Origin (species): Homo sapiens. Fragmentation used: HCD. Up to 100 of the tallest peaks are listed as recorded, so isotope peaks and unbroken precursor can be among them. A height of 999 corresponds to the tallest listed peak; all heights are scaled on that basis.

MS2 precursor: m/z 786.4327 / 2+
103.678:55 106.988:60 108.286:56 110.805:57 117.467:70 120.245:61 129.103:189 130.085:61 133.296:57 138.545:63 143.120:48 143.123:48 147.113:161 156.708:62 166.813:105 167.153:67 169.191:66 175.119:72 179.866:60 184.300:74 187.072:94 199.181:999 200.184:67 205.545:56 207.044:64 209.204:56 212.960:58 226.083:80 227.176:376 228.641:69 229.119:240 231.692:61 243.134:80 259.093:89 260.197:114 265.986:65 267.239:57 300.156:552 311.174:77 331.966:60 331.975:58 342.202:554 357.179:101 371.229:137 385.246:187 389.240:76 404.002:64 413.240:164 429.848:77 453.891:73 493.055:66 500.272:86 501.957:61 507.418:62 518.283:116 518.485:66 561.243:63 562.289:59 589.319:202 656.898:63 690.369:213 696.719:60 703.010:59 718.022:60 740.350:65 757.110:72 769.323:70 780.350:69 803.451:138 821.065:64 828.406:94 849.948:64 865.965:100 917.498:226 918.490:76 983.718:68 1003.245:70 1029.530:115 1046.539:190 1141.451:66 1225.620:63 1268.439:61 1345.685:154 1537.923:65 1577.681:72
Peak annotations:
147.11	y1 +K
260.20	y2 +L
389.24	y3 +E
518.28	y4 +E
589.32	y5 +A
690.37	y6 +T
803.45	y7 +L
917.50	y8 +N
1046.54	y9 +E
1345.69	y12 +DAL
227.18	b2 +IL
342.20	b3 +D
413.24	b4 +A
129.10	y1-H2O
130.09	y1-NH3
371.23	y3-H2O
500.27	y4-H2O
199.18	a2
385.25	a4
187.07	internal-DA
229.12	internal-LD
243.13	internal-LE
259.09	internal-EE
300.16	internal-LDA
357.18	internal-LEN
200.18	a2 isotope
Leading candidate: ILDALENLTAEELK
Confidence: 99%
Intensity explained: 59%
Protein match: Apoptosis-associated speck-like protein containing a CARD (PYCARD, Q9ULZ3)
Position in protein: 8-21
Residues the ladder does not order: none